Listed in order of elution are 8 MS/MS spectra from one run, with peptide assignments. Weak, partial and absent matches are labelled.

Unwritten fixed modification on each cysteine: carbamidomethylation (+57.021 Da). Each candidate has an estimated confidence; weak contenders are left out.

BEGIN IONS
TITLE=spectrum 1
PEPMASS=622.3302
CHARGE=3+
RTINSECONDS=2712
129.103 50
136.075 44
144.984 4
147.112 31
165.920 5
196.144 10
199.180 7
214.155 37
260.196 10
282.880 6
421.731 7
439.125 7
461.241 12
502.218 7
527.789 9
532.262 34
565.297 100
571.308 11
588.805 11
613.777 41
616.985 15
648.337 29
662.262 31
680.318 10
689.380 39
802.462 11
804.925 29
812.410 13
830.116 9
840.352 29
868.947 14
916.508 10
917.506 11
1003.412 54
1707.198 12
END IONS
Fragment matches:
y1 +K	147.112
y2 +L	260.196
y7	689.380
y8 +I	802.462
y9 +N	916.508
y17(2+)	868.947
b5	571.308
b8 +GPS	812.410
b10(2+) +HN	532.262
b11(2+) +I	588.805
y1-H2O	129.103
y9 M+1	917.506
Proposed sequence: KEDVVGPSHNIAASEALK (probable)
Precursor error: -0.1 ppm
Order taken from the database: E2-V5, G6-S8, A12-A16

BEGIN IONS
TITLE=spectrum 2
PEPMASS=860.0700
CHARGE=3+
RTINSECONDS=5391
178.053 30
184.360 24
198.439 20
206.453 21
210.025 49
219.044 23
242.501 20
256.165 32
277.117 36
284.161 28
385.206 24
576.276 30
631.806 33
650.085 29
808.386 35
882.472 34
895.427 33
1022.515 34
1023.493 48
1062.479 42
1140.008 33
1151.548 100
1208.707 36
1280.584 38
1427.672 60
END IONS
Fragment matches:
y8	1022.515
y10 +EE	1280.584
b3 +(ac)-AGI	284.161
b4 +T	385.206
b8	808.386
b9 +S	895.427
b10 +Q	1023.493
b11 +Q	1151.548
b11(2+)	576.276
b13 +FE	1427.672
y10-H2O(2+)	631.806
a3	256.165
internal FE	277.117
Proposed sequence: (ac)-AGITAHSQSQQFEEDEFNEIKK (probable)
Precursor error: -3.9 ppm
Order taken from the database: A1-I3, A5-Q8, D15-K22

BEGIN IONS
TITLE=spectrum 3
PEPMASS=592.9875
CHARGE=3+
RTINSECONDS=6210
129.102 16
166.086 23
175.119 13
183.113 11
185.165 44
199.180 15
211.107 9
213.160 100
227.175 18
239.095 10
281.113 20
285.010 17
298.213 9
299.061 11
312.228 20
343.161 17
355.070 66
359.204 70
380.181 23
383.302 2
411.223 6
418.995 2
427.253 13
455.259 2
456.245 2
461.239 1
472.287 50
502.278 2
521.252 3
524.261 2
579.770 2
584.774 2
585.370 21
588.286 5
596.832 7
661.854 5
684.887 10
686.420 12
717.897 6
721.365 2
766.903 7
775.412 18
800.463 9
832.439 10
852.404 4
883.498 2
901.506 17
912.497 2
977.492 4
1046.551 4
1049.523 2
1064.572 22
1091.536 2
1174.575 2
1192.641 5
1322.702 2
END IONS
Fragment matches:
y1 +R	175.119
y3 +PS	359.204
y4 +L	472.287
y5 +L	585.370
y6 +T	686.420
y7 +N	800.463
y8 +T	901.506
y9 +Y	1064.572
y10(2+) +K	596.832
y12(2+) +LE	717.897
y13(2+) +D	775.412
y14(2+) +N	832.439
b3 +LND	343.161
b4 +L	456.245
b8	977.492
b9 +N	1091.536
y4-NH3	455.259
y8-H2O	883.498
y13-NH3(2+)	766.903
b2-NH3	211.107
b10-H2O	1174.575
b10-NH3(2+)	588.286
Proposed sequence: LNDLEKYTNTLLPSR (confident)
Precursor error: -0.6 ppm
Order taken from the database: P13-S14

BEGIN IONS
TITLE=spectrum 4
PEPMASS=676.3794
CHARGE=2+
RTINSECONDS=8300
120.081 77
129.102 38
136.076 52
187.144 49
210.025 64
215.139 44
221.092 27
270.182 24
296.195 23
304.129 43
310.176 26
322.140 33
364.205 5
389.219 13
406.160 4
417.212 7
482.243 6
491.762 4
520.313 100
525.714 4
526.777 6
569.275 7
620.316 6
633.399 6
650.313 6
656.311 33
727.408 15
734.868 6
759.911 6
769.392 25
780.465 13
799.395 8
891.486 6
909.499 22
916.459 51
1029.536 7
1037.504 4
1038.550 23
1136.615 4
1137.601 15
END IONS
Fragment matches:
y2 +YK	310.176
y4 +PI	520.313
y5 +I	633.399
y6 +F	780.465
y7 +E	909.499
y8 +E	1038.550
b2 +IT	215.139
y1-H2O	129.102
b3-H2O	296.195
a2	187.144
internal EEF	406.160
imm(F)	120.081
imm(Y)	136.076
Proposed sequence: ITVEEFIPIYK (confident)
Precursor error: +0.5 ppm
Order taken from the database: I1-T2, P8-I9, Y10-K11

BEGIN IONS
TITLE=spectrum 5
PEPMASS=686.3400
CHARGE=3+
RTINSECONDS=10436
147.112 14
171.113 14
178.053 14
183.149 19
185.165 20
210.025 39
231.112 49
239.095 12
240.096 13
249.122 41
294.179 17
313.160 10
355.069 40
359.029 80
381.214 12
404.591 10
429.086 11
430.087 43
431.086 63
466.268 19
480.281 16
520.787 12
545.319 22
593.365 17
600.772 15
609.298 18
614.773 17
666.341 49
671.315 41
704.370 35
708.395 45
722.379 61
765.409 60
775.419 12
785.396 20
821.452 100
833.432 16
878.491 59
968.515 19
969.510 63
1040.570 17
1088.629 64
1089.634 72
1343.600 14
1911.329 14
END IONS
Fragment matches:
y1 +K	147.112
y2 +F	294.179
y3 +S	381.214
y4 +V	480.281
y5 +I	593.365
y6 +D	708.395
y8 +NF	969.510
y14(2+)	833.432
a2	249.122
Proposed sequence: EFDPTHIFTNFDIVSFK (confident)
Precursor error: +1.9 ppm
Order taken from the database: E1-D3, P4-T9, N10-F11

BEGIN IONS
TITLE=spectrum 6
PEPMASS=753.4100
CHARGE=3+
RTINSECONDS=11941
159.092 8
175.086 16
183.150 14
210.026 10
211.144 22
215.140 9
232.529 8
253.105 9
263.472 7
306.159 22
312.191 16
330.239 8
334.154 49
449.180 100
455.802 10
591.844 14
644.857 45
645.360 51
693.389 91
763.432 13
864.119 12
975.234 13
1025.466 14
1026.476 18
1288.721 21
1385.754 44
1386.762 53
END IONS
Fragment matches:
y10	1288.721
y10(2+)	644.857
y11 +P	1385.754
y11(2+)	693.389
b2 +FW	334.154
b3 +D	449.180
a2	306.159
internal IP-CO	183.150
internal IP	211.144
internal LT	215.140
internal PLT	312.191
imm(W)	159.092
y10(2+) M+1	645.360
y11 M+1	1386.762
Proposed sequence: FWDIPLTPPPLFMEWIKK (possible)

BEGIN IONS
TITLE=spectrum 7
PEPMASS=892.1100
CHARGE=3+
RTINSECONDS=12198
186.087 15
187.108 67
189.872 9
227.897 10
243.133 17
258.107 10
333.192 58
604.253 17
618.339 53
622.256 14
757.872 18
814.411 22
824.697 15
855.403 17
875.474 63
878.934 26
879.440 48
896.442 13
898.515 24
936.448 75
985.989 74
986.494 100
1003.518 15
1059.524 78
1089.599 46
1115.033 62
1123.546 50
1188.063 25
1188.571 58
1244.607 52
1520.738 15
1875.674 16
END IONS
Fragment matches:
y7	898.515
y13(2+)	757.872
y14(2+) +I	814.411
y15(2+) +E	878.934
y16(2+) +D	936.448
y17(2+) +V	985.989
y18(2+) +F	1059.524
y19(2+) +Q	1123.546
y20(2+) +E	1188.063
y21(2+) +L	1244.607
b2 +SV	187.108
y19-NH3(2+)	1115.033
internal LE	243.133
internal EQ	258.107
y15(2+) M+1	879.440
y17(2+) M+1	986.494
y20(2+) M+1	1188.571
Proposed sequence: SVLEQFVDEIGEESVDLIEDRPR (probable)
Precursor error: -1.9 ppm
Order taken from the database: S1-V2, G11-D16, L17-R23

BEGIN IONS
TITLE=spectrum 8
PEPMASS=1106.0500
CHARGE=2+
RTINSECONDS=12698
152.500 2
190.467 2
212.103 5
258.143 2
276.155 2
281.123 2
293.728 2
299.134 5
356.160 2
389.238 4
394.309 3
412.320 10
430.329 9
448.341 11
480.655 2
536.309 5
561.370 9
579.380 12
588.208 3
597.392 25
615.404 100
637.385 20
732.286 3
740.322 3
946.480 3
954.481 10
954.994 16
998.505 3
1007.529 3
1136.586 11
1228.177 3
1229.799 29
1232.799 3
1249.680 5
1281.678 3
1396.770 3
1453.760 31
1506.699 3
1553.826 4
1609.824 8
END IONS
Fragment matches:
y2 +EK	276.155
y3 +L	389.238
y4 +F	536.309
y8	1007.529
y9 +E	1136.586
y10 +L	1249.680
y12 +GF	1453.760
y14 +GV	1609.824
y17(2+) +PNS	954.481
y2-H2O	258.143
b8-H2O	740.322
internal SPN-H2O	281.123
internal SPN	299.134
Proposed sequence: DTSPNSGVGFLEQTLEFLEK (probable)
Precursor error: +5.0 ppm
Order taken from the database: D1-S3, P4-S6, G7-V8, G9-F10, Q13-E16, E19-K20

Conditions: Origin (species): Caenorhabditis elegans. About 4000 worms per sample lysed with a TissueLyser II, in-solution tryptic digestion, micro-SPE clean-up, LC-MS/MS on a Q Exactive. Sample details: material: whole worms; extract: tryptic digest of worm lysate. Digestion of the proteins employed trypsin. Acquisition was done on Q Exactive.